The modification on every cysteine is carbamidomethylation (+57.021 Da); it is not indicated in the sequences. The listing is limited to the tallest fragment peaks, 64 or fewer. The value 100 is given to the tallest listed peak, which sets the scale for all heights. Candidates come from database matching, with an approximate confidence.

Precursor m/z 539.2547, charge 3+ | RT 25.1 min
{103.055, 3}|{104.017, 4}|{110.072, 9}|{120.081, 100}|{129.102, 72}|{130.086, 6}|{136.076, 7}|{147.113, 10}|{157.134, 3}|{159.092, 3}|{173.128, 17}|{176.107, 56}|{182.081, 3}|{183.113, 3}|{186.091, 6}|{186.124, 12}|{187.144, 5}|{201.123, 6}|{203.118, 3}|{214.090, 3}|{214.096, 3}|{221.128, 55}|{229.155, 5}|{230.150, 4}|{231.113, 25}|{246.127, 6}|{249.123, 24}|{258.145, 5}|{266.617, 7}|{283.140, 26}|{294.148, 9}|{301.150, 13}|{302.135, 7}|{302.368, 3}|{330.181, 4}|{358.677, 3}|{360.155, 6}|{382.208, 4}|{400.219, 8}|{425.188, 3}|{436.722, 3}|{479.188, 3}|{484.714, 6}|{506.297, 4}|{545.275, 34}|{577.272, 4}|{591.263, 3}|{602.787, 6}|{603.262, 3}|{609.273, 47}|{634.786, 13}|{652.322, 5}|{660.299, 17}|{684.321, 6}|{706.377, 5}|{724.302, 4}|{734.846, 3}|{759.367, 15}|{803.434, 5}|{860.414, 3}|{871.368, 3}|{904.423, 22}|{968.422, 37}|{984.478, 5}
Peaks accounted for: 147.113 -> y1+, 294.148 -> y2+, 425.188 -> y3+, 609.273 -> y5+, 724.302 -> y6+, 871.368 -> y7+, 968.422 -> y8+, 484.714 -> y8++, 577.272 -> y10++, 634.786 -> y11++, 684.321 -> y12++, 734.846 -> y13++, 249.123 -> b2+, 129.102 -> y1-H2O+, 130.086 -> y1-NH3+, 230.150 -> y2-CH4SO+, 545.275 -> y5-CH4SO+, 591.263 -> y5-H2O+, 660.299 -> y6-CH4SO+, 904.423 -> y8-CH4SO+, 602.787 -> y11-CH4SO++, 652.322 -> y12-CH4SO++, 231.113 -> b2-H2O+, 330.181 -> b3-H2O+, 221.128 -> a2+, 173.128 -> int(TV-CO), 183.113 -> int(TV-H2O), 186.124 -> int(GK), 201.123 -> int(TV), 301.150 -> int(N[Deamidated]GK), 360.155 -> int(PFD), 400.219 -> int(VN[Deamidated]GK), 120.081 -> imm. F
Best match: FTVN[Deamidated]GKPFDPSMM[Oxidation]K - 95%
Modifications: deamidation on N4 and oxidation on M13 | Calculated monoisotopic mass: 1614.7422 Da | Mass error: +0.0 ppm | Bond coverage: 11 of 13 | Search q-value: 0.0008 | Neutral mass: 1614.742 Da

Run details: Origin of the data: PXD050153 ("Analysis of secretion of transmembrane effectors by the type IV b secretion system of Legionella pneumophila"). Sampled organism(s): Legionella pneumophila. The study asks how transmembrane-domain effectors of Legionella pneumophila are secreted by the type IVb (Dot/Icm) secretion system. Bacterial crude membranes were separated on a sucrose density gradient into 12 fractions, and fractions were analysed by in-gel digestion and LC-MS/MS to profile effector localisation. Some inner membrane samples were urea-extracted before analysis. The protease here was trypsin. Acquired on Q Exactive with HCD.